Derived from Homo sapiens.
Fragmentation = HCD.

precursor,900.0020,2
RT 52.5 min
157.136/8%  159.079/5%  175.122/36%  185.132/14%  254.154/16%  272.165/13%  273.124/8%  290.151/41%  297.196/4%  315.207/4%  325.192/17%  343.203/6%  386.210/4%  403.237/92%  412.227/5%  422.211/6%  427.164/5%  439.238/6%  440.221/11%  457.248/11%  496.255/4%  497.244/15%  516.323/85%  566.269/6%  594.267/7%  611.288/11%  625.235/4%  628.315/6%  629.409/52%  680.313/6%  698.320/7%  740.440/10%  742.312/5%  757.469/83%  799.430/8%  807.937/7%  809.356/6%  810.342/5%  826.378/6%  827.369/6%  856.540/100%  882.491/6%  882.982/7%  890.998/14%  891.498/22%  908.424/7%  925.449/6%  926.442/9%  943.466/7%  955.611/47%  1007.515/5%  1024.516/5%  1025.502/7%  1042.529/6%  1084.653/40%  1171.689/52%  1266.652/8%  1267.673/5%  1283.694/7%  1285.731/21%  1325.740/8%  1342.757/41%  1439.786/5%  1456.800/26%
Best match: LASANGNSEVVKLLLDR, high
Modifications: none
Elemental formula: C77H135N23O26
Monoisotopic mass: 1797.9949 Da
Error: -3.0 ppm
Intensity explained: 49%
Bonds covered: 12 of 16
Order not shown by the fragments: L1-A2, G6-N7, S8-V10
Peak identities:
157.136/8%(a(2))  159.079/5%(internal AS)  175.122/36%(y(1))  185.132/14%(b(2))  254.154/16%(b(3)-H2O)  272.165/13%(b(3))  273.124/8%(y(2)-NH3)  290.151/41%(y(2))  297.196/4%(none)  315.207/4%(a(4))  325.192/17%(b(4)-H2O)  343.203/6%(b(4))  386.210/4%(y(3)-NH3)  403.237/92%(y(3))  412.227/5%(none)  422.211/6%(none)  427.164/5%(none)  439.238/6%(b(5)-H2O)  440.221/11%(b(5)-NH3)  457.248/11%(b(5))  496.255/4%(b(6)-H2O)  497.244/15%(b(6)-NH3)  516.323/85%(y(4))  566.269/6%(none)  594.267/7%(none)  611.288/11%(b(7)-NH3)  625.235/4%(none)  628.315/6%(b(7))  629.409/52%(y(5))  680.313/6%(none)  698.320/7%(b(8)-NH3)  740.440/10%(none)  742.312/5%(none)  757.469/83%(none)  799.430/8%(none)  807.937/7%(none)  809.356/6%(none)  810.342/5%(none)  826.378/6%(b(9)-H2O)  827.369/6%(b(9)-NH3)  856.540/100%(none)  882.491/6%(none)  882.982/7%(none)  890.998/14%(none)  891.498/22%(precursor-NH3 2+)  908.424/7%(none)  925.449/6%(b(10)-H2O)  926.442/9%(b(10)-NH3)  943.466/7%(b(10))  955.611/47%(none)  1007.515/5%(none)  1024.516/5%(b(11)-H2O)  1025.502/7%(b(11)-NH3)  1042.529/6%(b(11))  1084.653/40%(none)  1171.689/52%(none)  1266.652/8%(none)  1267.673/5%(none)  1283.694/7%(none)  1285.731/21%(none)  1325.740/8%(none)  1342.757/41%(none)  1439.786/5%(none)  1456.800/26%(none)